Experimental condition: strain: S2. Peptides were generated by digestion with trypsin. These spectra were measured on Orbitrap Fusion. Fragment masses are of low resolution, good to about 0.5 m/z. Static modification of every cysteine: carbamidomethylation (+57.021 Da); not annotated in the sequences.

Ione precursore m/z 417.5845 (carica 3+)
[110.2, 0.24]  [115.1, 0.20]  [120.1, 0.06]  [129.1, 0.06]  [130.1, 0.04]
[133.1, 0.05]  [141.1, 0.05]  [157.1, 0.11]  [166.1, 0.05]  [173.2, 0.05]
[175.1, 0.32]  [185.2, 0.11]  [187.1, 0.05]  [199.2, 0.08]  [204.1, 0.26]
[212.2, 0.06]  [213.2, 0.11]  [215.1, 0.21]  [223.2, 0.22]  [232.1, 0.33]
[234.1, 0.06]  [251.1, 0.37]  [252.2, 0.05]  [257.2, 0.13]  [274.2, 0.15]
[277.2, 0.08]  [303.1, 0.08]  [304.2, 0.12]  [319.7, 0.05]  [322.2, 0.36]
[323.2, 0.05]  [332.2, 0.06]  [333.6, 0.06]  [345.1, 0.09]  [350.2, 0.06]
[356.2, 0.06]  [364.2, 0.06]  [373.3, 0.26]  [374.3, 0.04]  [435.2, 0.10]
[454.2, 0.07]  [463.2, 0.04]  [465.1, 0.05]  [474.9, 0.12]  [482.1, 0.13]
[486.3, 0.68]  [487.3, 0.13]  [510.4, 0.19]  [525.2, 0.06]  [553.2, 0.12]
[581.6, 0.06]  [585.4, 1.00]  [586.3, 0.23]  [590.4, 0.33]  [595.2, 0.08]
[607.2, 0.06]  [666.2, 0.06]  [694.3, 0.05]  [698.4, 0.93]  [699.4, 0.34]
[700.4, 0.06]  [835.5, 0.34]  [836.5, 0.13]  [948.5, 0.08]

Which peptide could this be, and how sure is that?
ACALHLVLVVR (firm, 99%)

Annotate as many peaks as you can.
y_1 (175.1) | y_2 (274.2) | y_3 (373.3) | y_3(2+) (187.1) | y_4 (486.3) | y_5 (585.4) | y_6 (698.4) | y_7 (835.5) | y_8 (948.5) | y_8(2+) (474.9) | y_9(2+) (510.4) | y_10(2+) (590.4) | b_2 (232.1) | b_3 (303.1) | b_5 (553.2) | b_5(2+) (277.2) | b_6 (666.2) | b_6(2+) (333.6) | y_1-H2O (157.1) | y_2-NH3 (257.2) | y_3-NH3 (356.2) | a_2 (204.1) | y_4 M+1 (487.3) | y_5 M+1 (586.3) | y_6 M+1 (699.4) | y_7 M+1 (836.5)

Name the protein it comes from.
Integrator complex subunit 4 (IntS4, Q9W3E1, Drosophila melanogaster), residues 779 to 789.

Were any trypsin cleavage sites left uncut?
No missed sites.